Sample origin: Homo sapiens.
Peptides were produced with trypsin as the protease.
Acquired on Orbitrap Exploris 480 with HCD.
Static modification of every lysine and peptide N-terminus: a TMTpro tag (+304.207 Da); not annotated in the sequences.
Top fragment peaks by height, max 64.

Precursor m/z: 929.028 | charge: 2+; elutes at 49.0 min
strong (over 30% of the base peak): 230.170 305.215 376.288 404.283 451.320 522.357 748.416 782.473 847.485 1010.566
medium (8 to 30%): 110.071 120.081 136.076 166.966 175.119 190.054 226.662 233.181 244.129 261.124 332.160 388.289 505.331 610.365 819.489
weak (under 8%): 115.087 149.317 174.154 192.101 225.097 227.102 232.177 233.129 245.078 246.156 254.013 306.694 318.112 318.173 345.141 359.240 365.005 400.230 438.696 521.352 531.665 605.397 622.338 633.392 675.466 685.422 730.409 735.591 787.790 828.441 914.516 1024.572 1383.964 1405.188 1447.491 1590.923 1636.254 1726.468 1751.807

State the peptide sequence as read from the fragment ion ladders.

A precursor at m/z 929.028 with charge 2+ means a neutral mass of 1856.041 Da.

y series from the C-terminal end, starting value H2O + H+ (19.018):
y1 451.320: +432.302 = K(+304.21)
y2 522.357: +71.037 = A
y3 685.422: +163.065 = Y
y4 782.473: +97.051 = P
y6 1010.566: +228.093 = a gap (could be D + L/I, or E + V, or M + P, or N + N, in either order)
From the final y ion to the full peptide (MH+): 846.48 = a gap, not read here

For the b series, read from the N-terminus and start from a proton (1.007):
b1 404.283: +403.276 = V with the terminal +304.21
b2 505.331: +101.048 = T
b? 633.392: +128.061 = a gap (could be Q, or A + G, in either order)
b? 748.416: +115.024 = D
b? 847.485: +99.069 = V

These singly charged ions give only part of the sequence: VT[128.061]DV[228.093]PYAK.

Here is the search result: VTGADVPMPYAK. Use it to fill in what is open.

128.061: GA, 128.059 by calculation
228.093: PM, 228.093 by calculation
Calculated mass 1856.036 Da; observed 1856.041 Da.

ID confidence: high, 99%
Marked peaks: 136.076 -> Imm-Y | 233.129 -> int PY-CO | 261.124 -> int PY | 305.215 -> whole tag | 332.160 -> int PYA | 345.141 -> int TGAD | 376.288 -> a1 | 404.283 -> b1 | 451.320 -> y1 | 505.331 -> b2 | 522.357 -> y2 | 605.397 -> a4 | 633.392 -> b4 | 685.422 -> y3 | 730.409 -> b5-H2O | 748.416 -> b5 | 782.473 -> y4 | 819.489 -> a6 | 847.485 -> b6 | 1010.566 -> y6